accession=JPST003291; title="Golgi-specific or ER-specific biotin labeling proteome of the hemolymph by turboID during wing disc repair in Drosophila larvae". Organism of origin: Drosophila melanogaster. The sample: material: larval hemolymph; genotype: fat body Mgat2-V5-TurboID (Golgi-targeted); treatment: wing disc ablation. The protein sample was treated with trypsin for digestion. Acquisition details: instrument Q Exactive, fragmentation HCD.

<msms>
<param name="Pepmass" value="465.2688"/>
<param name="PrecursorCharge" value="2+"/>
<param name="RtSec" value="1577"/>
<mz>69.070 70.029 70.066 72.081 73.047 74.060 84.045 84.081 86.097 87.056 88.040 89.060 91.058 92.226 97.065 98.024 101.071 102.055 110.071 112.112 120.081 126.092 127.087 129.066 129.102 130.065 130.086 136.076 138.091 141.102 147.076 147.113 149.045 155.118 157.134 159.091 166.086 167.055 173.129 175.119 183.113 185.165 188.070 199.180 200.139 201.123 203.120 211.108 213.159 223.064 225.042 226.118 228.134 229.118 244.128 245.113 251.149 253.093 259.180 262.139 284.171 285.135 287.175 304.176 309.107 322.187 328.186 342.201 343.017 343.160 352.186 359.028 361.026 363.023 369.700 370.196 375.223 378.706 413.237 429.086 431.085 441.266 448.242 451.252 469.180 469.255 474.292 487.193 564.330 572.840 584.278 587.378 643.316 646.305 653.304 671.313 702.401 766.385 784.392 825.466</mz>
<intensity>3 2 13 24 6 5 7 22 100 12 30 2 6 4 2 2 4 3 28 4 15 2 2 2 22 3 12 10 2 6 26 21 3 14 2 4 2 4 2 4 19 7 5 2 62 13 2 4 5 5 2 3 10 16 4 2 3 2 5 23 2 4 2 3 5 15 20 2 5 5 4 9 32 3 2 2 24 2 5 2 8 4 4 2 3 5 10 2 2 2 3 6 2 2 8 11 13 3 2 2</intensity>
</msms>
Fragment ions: 147.113: y1 +K, 262.139: y2 +D, 375.223: y3 +I, 474.292: y4 +V, 587.378: y5 +I, 702.401: y6 +D, 228.134: b2 +NL, 343.160: b3 +D, 129.102: y1-18, 130.086: y1-17, 244.128: y2-18, 245.113: y2-17, 211.108: b2-17, 87.056: a1, 200.139: a2, 328.186: internal-DIV, 342.201: internal-LDI, 72.081: immonium V, 84.081: immonium K-17, 86.097: immonium L/I, 88.040: immonium D
Suggested sequence: NLDIVIDK [secure]
Chemical formula: C41H72N10O14
Theoretical neutral mass: 928.5229 Da
Error: +0.1 ppm
Explained intensity: 49%
Backbone bonds with an ion: 6 of 7
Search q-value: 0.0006
Species: Drosophila melanogaster
Stretches of unproven order: N1-L2